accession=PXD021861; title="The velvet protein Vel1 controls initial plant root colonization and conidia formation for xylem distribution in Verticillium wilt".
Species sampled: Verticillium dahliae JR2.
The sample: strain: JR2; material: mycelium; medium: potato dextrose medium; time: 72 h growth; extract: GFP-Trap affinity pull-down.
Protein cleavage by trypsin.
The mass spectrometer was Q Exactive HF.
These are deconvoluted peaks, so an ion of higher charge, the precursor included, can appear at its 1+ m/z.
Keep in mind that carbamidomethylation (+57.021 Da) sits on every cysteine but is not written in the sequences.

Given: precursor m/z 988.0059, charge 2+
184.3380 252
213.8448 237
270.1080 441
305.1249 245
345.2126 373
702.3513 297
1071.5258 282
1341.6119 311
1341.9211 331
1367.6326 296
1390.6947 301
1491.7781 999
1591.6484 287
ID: GPDTITSGLEVTWTATPTK
Probability correct: 0.60
Annotated peaks:
b3 270.1080
y3 345.2126
y13 1390.6947
y14 1491.7781